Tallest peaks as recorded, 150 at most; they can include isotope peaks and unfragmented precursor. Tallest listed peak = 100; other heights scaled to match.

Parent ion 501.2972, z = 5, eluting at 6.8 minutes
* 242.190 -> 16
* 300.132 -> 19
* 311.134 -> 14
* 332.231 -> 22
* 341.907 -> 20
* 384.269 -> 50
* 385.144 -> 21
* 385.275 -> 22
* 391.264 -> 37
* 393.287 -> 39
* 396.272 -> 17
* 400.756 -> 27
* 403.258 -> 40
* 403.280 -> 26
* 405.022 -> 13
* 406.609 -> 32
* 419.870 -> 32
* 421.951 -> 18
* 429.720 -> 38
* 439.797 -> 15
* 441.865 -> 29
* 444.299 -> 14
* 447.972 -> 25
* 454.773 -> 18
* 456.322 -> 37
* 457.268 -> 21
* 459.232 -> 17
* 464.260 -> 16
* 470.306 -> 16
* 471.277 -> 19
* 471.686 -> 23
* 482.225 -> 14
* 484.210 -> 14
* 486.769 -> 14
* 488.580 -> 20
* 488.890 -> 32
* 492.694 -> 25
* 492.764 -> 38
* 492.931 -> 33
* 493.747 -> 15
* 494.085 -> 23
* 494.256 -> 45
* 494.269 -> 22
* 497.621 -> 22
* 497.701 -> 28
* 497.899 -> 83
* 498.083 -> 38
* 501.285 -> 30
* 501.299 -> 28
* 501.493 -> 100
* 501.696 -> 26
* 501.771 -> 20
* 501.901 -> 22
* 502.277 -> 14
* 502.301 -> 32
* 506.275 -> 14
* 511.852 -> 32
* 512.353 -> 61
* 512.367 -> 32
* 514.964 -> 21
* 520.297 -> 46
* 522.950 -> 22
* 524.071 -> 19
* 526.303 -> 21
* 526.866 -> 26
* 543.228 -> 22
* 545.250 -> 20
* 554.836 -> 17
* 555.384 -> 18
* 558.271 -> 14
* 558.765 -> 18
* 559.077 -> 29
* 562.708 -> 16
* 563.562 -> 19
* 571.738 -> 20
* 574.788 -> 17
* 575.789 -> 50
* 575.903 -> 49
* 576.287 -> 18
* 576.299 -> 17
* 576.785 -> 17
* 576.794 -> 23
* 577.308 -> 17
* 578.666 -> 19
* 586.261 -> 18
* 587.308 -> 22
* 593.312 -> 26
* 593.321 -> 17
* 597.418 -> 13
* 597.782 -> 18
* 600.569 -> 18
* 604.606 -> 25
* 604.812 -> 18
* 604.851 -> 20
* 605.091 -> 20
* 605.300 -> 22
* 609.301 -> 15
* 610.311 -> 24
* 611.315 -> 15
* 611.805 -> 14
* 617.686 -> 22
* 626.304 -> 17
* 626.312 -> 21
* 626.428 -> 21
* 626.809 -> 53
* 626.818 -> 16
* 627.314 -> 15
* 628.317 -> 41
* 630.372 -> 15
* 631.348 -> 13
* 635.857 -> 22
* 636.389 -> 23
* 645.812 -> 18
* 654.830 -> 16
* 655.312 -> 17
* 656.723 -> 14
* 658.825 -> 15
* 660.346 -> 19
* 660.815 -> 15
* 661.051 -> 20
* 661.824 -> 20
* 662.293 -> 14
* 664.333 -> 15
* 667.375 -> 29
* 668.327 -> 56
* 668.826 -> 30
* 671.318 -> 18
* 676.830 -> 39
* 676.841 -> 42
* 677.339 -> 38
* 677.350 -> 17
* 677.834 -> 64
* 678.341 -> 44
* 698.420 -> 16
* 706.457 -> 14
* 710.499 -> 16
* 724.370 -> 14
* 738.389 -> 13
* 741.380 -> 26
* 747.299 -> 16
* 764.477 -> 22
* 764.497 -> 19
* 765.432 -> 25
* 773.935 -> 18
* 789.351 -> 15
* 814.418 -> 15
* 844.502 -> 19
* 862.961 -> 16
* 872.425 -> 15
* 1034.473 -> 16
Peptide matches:
  AIRRGVKLKKTTTNDRSAPRFS: 90%
Mods: none
Formula: C107H188N38O31
Calculated monoisotopic mass: 2501.4303 Da
Error: +7.7 ppm
Share of listed intensity explained: 19%
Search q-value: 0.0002
Protein match: Protein MTSS 1 (Mtss1, Q8R1S4)
Protein positions: 738-759
Species: Mus musculus
Precursor neutral mass: 2501.450 Da
Residues the ladder does not order: A1-K7, L8-K9, T13-R16, P19-S22
Interpreted peaks: 384.27 b10^3; 391.26 b7^2; 459.23 y8-H2O^2; 494.26 y13^3; 497.70 precursor-H2O^5; 497.90 precursor-NH3^5; 506.28 y4; 511.85 b9^2; 575.79 y10^2; 575.90 b10^2; 576.29 y10^2 isotope; 576.79 y10^2 2nd isotope; 576.79 y10^2 2nd isotope; 577.31 y5; 626.30 y11^2; 626.43 b11^2; 636.39 b6-NH3; 664.33 y6; 668.33 y12-NH3^2; 668.83 y12-NH3^2 isotope; 676.83 y12^2; 764.50 b7-NH3

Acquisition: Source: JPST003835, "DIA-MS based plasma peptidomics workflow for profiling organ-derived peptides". Sample origin: Mus musculus. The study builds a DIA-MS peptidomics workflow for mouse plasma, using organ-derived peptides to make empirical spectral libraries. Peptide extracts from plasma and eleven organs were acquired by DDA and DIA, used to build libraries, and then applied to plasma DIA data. Sample conditions: material: liver; extract: endogenous peptide extract. No digest: the peptides were measured without adding a protease. Data acquired on timsTOF HT.